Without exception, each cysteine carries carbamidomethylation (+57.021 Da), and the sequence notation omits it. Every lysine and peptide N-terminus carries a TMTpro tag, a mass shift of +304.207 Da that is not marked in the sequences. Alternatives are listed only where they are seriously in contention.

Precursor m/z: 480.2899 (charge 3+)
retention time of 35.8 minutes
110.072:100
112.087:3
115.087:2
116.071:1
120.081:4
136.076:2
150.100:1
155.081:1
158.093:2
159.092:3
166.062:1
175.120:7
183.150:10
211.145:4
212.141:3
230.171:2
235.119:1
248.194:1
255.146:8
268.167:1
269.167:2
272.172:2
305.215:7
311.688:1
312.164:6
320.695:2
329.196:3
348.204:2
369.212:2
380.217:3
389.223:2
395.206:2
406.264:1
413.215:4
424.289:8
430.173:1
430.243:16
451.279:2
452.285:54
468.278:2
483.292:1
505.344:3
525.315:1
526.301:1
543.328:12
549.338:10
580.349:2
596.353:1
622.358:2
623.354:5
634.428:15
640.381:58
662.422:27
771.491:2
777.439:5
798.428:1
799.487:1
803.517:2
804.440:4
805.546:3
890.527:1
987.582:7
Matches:
#1 FPLHPLTGPR, probability 99%
Elemental formula: C62[13C]7H108N16[15N]2O15
Calculated monoisotopic mass: 1437.8417 Da
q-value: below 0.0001
Precursor neutral mass: 1437.848 Da
Order not shown by the fragments: none
Matched peaks:
- immonium H, 110.072
- immonium R-NH3, 112.087
- immonium F, 120.081
- int. GP, 155.081
- y(1)-NH3, 158.093
- y(1), 175.120
- int. PL-CO, 183.150
- int. PL, 211.145
- int. HP, 235.119
- y(2)-NH3, 255.146
- y(2), 272.172
- whole tag, 305.215
- y(6)-H2O^2+, 311.688
- y(3)-NH3, 312.164
- y(6)^2+, 320.695
- y(3), 329.196
- int. PLH, 348.204
- int. PLTG, 369.212
- y(7)-H2O^2+, 380.217
- y(7)^2+, 389.223
- y(4)-NH3, 413.215
- a(1), 424.289
- y(4), 430.243
- b(1), 452.285
- y(5)-H2O, 525.315
- y(5)-NH3, 526.301
- y(5), 543.328
- b(2), 549.338
- y(6)-NH3, 623.354
- a(3), 634.428
- y(6), 640.381
- b(3), 662.422
- a(4), 771.491
- y(7), 777.439
- b(4), 799.487
- y(8), 890.527
- y(9), 987.582

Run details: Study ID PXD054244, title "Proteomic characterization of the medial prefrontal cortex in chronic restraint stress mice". The analysed material came from Mus musculus. Medial prefrontal cortex lysed in SDS buffer with protease inhibitors, reduced with DTT, alkylated with iodoacetamide, acetone precipitated, digested, TMT labelled; LC-MS/MS on Orbitrap Fusion Lumos. The sample: material: medial prefrontal cortex. Peptides were generated by digestion with trypsin. The mass spectrometer was Orbitrap Fusion Lumos.